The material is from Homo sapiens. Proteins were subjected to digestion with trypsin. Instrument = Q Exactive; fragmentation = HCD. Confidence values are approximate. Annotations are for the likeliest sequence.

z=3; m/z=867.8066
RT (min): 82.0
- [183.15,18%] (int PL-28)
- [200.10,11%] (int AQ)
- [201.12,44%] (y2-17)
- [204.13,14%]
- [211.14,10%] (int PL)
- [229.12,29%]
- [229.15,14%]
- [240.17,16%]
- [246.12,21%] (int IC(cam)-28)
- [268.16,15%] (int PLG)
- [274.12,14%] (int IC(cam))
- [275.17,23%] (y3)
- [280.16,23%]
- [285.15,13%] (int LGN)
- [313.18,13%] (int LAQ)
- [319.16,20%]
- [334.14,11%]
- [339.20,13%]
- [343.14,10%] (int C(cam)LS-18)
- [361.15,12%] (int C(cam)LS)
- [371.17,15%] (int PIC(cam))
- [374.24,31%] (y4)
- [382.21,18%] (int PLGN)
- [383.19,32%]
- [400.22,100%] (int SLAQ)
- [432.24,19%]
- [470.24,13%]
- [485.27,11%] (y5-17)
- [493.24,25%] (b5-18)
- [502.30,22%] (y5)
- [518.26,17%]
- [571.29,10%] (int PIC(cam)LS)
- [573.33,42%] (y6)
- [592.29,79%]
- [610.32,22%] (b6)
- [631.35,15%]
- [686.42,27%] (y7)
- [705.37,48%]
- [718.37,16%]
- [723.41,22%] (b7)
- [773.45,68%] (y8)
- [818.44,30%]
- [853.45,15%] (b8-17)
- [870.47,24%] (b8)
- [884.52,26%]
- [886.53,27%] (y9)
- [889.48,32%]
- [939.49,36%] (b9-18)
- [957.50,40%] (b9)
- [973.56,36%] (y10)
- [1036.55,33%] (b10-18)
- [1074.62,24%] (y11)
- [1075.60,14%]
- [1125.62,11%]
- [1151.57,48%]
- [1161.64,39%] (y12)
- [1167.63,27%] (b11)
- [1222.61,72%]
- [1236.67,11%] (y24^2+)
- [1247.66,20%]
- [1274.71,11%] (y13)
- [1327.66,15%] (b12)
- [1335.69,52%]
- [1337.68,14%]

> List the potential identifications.
1. EPLGNVLFSPIC(cam)LSTSLSLAQVGAK | 99%

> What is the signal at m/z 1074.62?
m/z 1074.62: y11, the last 11 residues (TSLSLAQVGAK), charge 1+.